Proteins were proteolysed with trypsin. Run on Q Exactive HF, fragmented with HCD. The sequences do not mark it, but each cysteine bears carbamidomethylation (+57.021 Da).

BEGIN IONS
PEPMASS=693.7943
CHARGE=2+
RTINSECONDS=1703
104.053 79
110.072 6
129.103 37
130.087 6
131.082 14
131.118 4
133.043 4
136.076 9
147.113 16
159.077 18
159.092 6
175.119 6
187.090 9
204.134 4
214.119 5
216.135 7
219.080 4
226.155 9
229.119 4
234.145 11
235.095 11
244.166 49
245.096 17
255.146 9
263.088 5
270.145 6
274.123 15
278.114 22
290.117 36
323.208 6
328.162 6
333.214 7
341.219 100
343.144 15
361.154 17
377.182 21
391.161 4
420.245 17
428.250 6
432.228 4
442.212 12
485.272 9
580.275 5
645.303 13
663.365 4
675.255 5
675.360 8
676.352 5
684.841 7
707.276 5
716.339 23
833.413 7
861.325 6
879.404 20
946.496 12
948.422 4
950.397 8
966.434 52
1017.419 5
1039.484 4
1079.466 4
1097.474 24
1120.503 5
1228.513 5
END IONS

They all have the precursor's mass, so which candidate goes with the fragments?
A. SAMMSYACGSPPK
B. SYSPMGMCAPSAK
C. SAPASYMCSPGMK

Selected: A, SAMMSYACGSPPK. How many b and y ions match? 13 for A, 1 for B and 4 for C.

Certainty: 90%
Fragment ions:
104.053 → M immonium
129.103 → y1-H2O+
130.087 → y1-NH3+
131.082 → a2+
133.043 → C(cam) immonium
136.076 → Y immonium
147.113 → y1+
159.077 → b2+
219.080 → internal MS
226.155 → y2-H2O+
235.095 → internal MM-CO
244.166 → y2+
263.088 → internal MM
290.117 → b3+
323.208 → y3-H2O+
341.219 → y3+
428.250 → y4+
485.272 → y5+
645.303 → y6+
716.339 → y7+
879.404 → y8+
948.422 → y9-H2O+
966.434 → y9+
1079.466 → y10-H2O+
1097.474 → y10+
1228.513 → y11+